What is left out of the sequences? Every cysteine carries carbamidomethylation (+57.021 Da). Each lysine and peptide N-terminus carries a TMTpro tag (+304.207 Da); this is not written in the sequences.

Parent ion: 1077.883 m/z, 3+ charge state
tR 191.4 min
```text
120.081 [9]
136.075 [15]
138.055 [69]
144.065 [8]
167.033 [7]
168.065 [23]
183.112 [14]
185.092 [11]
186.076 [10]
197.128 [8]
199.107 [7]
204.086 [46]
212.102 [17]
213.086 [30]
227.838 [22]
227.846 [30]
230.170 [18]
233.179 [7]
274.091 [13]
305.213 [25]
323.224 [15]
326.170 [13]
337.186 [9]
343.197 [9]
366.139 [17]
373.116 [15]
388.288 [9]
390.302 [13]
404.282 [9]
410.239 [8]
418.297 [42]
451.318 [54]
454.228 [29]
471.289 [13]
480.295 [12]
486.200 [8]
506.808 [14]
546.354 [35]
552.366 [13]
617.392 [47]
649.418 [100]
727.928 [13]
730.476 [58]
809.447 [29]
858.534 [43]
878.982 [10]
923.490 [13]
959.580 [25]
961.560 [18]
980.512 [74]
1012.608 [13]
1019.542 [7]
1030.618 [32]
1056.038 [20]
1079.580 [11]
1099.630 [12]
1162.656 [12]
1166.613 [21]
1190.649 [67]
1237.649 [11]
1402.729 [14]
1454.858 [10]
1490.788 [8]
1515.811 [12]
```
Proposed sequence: IQALQTACPDLQLS[+79.9663]AASVGNCPTK
ID confidence: 99%
Other contenders: none
Elemental formula: C122[13C]14H230N33[15N]4O46PS2
Matched intensity: 64%
Bonds covered: 19 of 23
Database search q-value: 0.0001
Protein: Pericentriolar material 1 protein (PCM1, Q15154)
Protein positions: 763-786
Residues whose order the peaks leave open: P9-D10, Q12-A15
Peak identities: 185.092 int PD-CO; 199.107 int PT; 213.086 int PD; 305.213 tag ion; 326.170 int PDL; 343.197 int LQT; 373.116 int CPD; 390.302 a1+; 418.297 b1+; 451.318 y1+; 454.228 int PDLQ; 486.200 int CPDL; 546.354 b2+; 552.366 y2+; 617.392 b3+; 649.418 y3+; 730.476 b4+; 809.447 y4+; 858.534 b5+; 923.490 y5+; 959.580 b6+; 980.512 y6+; 1012.608 b7-H2O+; 1030.618 b7+; 1079.580 y7+; 1162.656 a8+; 1166.613 y8+; 1190.649 b8+; 1237.649 y9+; 1402.729 b10+; 1490.788 y12-H3PO4+; 1515.811 b11+

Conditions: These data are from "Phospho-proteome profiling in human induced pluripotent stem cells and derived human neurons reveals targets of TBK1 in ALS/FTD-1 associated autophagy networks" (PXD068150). Organism of origin: Homo sapiens. Conditions of this sample: method: TMTpro 18-plex, Orbitrap HCD MS2. Enzyme used for proteolysis: trypsin. Acquired with HCD fragmentation.